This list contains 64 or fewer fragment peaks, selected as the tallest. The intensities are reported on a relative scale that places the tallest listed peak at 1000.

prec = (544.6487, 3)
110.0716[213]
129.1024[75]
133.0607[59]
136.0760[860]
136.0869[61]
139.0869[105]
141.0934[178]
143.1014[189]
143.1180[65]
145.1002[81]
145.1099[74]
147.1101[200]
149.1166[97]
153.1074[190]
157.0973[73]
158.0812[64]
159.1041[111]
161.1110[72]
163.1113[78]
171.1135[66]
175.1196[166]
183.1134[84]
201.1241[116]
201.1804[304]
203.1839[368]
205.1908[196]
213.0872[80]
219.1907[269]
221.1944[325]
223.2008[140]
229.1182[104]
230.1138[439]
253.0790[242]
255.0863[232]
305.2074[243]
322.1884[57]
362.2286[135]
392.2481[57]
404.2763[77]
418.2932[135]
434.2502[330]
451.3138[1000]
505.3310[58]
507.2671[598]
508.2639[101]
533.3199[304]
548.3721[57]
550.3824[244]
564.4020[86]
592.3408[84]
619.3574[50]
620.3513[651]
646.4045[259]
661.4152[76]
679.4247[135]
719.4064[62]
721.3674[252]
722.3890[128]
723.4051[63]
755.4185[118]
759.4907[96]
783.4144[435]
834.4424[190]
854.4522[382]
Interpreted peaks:
| m/z | ion |
|---|---|
| 451.31 | y1 +K(itraq8) |
| 550.38 | y2 +V |
| 679.42 | y3 +E |
| 507.27 | b2 +(itraq8)-SD |
| 620.35 | b3 +L |
| 783.41 | b4 +Y |
| 854.45 | b5 +A |
| 661.42 | y3-H2O |
| 755.42 | a4 |
| 136.08 | imm. Y |
Best match: (itraq8)-SDLYAVEVK(itraq8)
Confidence in the match: almost certain, 99%
Next best: none in contention
Modified residues: an iTRAQ 8-plex tag on the N-terminus and an iTRAQ 8-plex tag on K9; Monoisotopic mass: 1630.9391 Da; Precursor error: -9.1 ppm; Cleavages seen: 7 of 8

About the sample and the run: The analysed material came from Sus scrofa domesticus. Conditions of this sample: run type: fraction series; strain: Duroc x Landrace x Large White crossbred; material: longissimus dorsi skeletal muscle; multiplexed diets: control (1.31% lysine), lysine deficiency (0.83% lysine), lysine rescue, pooled reference; fraction: 10. Proteolysis was carried out with trypsin. Instrument: Orbitrap Fusion; fragmentation: HCD.